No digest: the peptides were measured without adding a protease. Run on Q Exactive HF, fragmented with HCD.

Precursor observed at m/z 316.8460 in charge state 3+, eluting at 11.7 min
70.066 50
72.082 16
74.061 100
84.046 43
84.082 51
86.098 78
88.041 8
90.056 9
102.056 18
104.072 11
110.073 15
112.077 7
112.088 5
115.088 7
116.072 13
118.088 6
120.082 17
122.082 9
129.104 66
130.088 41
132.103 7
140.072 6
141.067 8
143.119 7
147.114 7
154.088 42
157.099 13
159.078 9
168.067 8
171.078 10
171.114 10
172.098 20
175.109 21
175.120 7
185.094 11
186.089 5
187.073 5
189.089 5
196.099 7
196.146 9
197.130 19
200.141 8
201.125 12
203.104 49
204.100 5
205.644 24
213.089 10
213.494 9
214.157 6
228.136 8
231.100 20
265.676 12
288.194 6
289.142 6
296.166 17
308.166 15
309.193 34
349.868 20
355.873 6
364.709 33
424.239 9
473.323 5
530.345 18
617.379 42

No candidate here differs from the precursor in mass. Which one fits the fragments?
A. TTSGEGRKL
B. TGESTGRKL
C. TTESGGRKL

Option: C; peptide: TTESGGRKL. The b and y ions that match come to 4 for A, 4 for B and 8 for C.

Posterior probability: 0.99
Peak labels:
74.061,a1
84.046,imm E-H2O
84.082,imm K-NH3
86.098,imm L/I
102.056,imm E
112.088,imm R-NH3
132.103,y1
175.109,a2
185.094,b2-H2O
200.141,y3-NH3²⁺
203.104,b2
265.676,y5²⁺
309.193,y6²⁺
364.709,y7-H2O²⁺
424.239,y8²⁺
473.323,y4
530.345,y5
617.379,y6